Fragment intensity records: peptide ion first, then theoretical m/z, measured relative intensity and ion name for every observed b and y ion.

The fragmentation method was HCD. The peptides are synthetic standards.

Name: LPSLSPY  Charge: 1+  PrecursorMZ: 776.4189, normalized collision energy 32
m/z: 182.081 | I: 3 y1
m/z: 211.144 | I: 26 b2
m/z: 279.134 | I: 100 y2
m/z: 298.176 | I: 67 b3
m/z: 366.166 | I: 46 y3
m/z: 411.260 | I: 24 b4
m/z: 498.292 | I: 83 b5
m/z: 663.335 | I: 22 y6

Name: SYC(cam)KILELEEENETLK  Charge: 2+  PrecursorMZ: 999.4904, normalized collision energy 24
m/z: 411.133 | I: 33 b3
m/z: 652.312 | I: 50 b5
m/z: 765.396 | I: 33 b6
m/z: 862.415 | I: 17 y7
m/z: 874.443 | I: 33 y14++
m/z: 894.439 | I: 33 b7
m/z: 991.458 | I: 100 y8
m/z: 1007.523 | I: 33 b8
m/z: 1104.542 | I: 33 y9
m/z: 1233.584 | I: 33 y10
m/z: 1346.669 | I: 67 y11
m/z: 1459.753 | I: 33 y12

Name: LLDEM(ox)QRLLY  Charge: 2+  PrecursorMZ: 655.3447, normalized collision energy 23
m/z: 182.081 | I: 15 y1
m/z: 227.175 | I: 30 b2
m/z: 295.165 | I: 21 y2
m/z: 342.202 | I: 9 b3
m/z: 408.249 | I: 3 y3
m/z: 451.724 | I: 19 b7++
m/z: 471.245 | I: 4 b4
m/z: 484.747 | I: 1 y7++
m/z: 508.266 | I: 97 b8++
m/z: 542.261 | I: 7 y8++
m/z: 564.350 | I: 8 y4
m/z: 564.808 | I: 100 b9++
m/z: 598.803 | I: 11 y9++
m/z: 618.280 | I: 3 b5
m/z: 692.409 | I: 10 y5
m/z: 746.339 | I: 3 b6
m/z: 839.444 | I: 10 y6
m/z: 902.440 | I: 21 b7
m/z: 968.487 | I: 10 y7
m/z: 1015.524 | I: 49 b8
m/z: 1083.514 | I: 65 y8
m/z: 1128.608 | I: 15 b9
m/z: 1196.598 | I: 6 y9

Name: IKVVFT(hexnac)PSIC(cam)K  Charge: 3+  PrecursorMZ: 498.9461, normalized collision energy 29
m/z: 147.113 | I: 9 y1
m/z: 242.186 | I: 100 b2
m/z: 302.660 | I: 15 y5++
m/z: 307.143 | I: 35 y2
m/z: 341.255 | I: 65 b3
m/z: 420.228 | I: 8 y3
m/z: 440.323 | I: 20 b4
m/z: 507.260 | I: 7 y4
m/z: 538.305 | I: 4 b8++
m/z: 587.392 | I: 9 b5
m/z: 604.312 | I: 95 y5

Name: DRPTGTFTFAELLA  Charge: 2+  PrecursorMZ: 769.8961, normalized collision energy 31
m/z: 203.139 | I: 26 y2
m/z: 272.135 | I: 5 b2
m/z: 316.223 | I: 3 y3
m/z: 438.714 | I: 11 b8++
m/z: 470.236 | I: 2 b4
m/z: 512.248 | I: 22 b9++
m/z: 547.767 | I: 55 b10++
m/z: 612.288 | I: 45 b11++
m/z: 628.305 | I: 5 b6
m/z: 668.830 | I: 8 b12++
m/z: 725.372 | I: 2 b13++
m/z: 775.373 | I: 10 b7
m/z: 876.421 | I: 25 b8
m/z: 1023.489 | I: 22 b9
m/z: 1094.526 | I: 16 b10
m/z: 1223.569 | I: 100 b11
m/z: 1336.653 | I: 44 b12

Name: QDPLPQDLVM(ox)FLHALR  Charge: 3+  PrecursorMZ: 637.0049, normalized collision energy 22
m/z: 244.093 | I: 32 b2
m/z: 341.146 | I: 3 b3
m/z: 452.247 | I: 2 y7++
m/z: 454.230 | I: 5 b4
m/z: 496.299 | I: 3 y4
m/z: 501.781 | I: 3 y8++
m/z: 558.323 | I: 3 y9++
m/z: 615.837 | I: 5 y10++
m/z: 679.866 | I: 3 y11++
m/z: 728.392 | I: 100 y12++
m/z: 784.935 | I: 3 y13++
m/z: 833.461 | I: 63 y14++
m/z: 890.974 | I: 3 y15++

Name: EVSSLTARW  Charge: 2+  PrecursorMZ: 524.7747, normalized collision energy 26
m/z: 205.097 | I: 11 y1
m/z: 229.118 | I: 34 b2
m/z: 316.150 | I: 4 b3
m/z: 323.687 | I: 5 y5++
m/z: 361.198 | I: 10 y2
m/z: 367.203 | I: 2 y6++
m/z: 403.182 | I: 2 b4
m/z: 410.719 | I: 13 y7++
m/z: 432.235 | I: 32 y3
m/z: 460.253 | I: 2 y8++
m/z: 516.266 | I: 6 b5
m/z: 533.283 | I: 100 y4
m/z: 646.367 | I: 30 y5
m/z: 733.399 | I: 22 y6
m/z: 820.431 | I: 80 y7
m/z: 844.452 | I: 3 b8

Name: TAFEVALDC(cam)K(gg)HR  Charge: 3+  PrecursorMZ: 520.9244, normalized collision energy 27
m/z: 173.092 | I: 22 b2
m/z: 175.119 | I: 2 y1
m/z: 312.178 | I: 2 y2
m/z: 320.160 | I: 3 b3
m/z: 357.677 | I: 2 y4++
m/z: 415.190 | I: 2 y5++
m/z: 449.203 | I: 2 b4
m/z: 471.732 | I: 6 y6++
m/z: 507.251 | I: 20 y7++
m/z: 554.316 | I: 1 y3
m/z: 556.785 | I: 40 y8++
m/z: 621.306 | I: 29 y9++
m/z: 694.841 | I: 100 y10++
m/z: 714.346 | I: 6 y4
m/z: 730.359 | I: 14 y11++
m/z: 829.373 | I: 9 y5
m/z: 942.457 | I: 6 y6
m/z: 1013.495 | I: 6 y7
m/z: 1112.563 | I: 2 y8

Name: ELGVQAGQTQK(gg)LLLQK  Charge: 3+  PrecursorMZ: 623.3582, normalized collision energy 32
m/z: 147.113 | I: 52 y1
m/z: 243.134 | I: 33 b2
m/z: 275.171 | I: 67 y2
m/z: 300.155 | I: 27 b3
m/z: 388.255 | I: 100 y3
m/z: 399.224 | I: 7 b4
m/z: 428.784 | I: 7 y6++
m/z: 492.814 | I: 3 y7++
m/z: 501.340 | I: 81 y4
m/z: 527.282 | I: 4 b5
m/z: 543.338 | I: 21 y8++
m/z: 607.367 | I: 8 y9++
m/z: 614.424 | I: 60 y5
m/z: 635.878 | I: 28 y10++
m/z: 671.396 | I: 51 y11++
m/z: 735.425 | I: 22 y12++
m/z: 784.960 | I: 9 y13++
m/z: 813.470 | I: 25 y14++
m/z: 856.561 | I: 57 y6
m/z: 984.620 | I: 30 y7
m/z: 1012.506 | I: 4 b10
m/z: 1085.668 | I: 61 y8
m/z: 1213.726 | I: 10 y9
m/z: 1270.748 | I: 35 y10
m/z: 1341.785 | I: 20 y11

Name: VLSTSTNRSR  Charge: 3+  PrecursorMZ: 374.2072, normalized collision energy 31
m/z: 175.119 | I: 15 y1
m/z: 213.160 | I: 6 b2
m/z: 262.151 | I: 3 y2
m/z: 317.175 | I: 1 y5++
m/z: 360.691 | I: 4 y6++
m/z: 411.215 | I: 9 y7++
m/z: 454.731 | I: 100 y8++
m/z: 511.273 | I: 39 y9++
m/z: 633.343 | I: 1 y5

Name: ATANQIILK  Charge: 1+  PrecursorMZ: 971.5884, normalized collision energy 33
m/z: 147.113 | I: 13 y1
m/z: 173.092 | I: 12 b2
m/z: 244.129 | I: 2 b3
m/z: 260.197 | I: 19 y2
m/z: 358.172 | I: 34 b4
m/z: 373.281 | I: 30 y3
m/z: 486.231 | I: 100 b5
m/z: 486.365 | I: 31 y4
m/z: 599.315 | I: 76 b6
m/z: 614.424 | I: 8 y5
m/z: 712.399 | I: 31 b7
m/z: 728.466 | I: 9 y6
m/z: 799.504 | I: 8 y7
m/z: 825.483 | I: 6 b8
m/z: 900.551 | I: 2 y8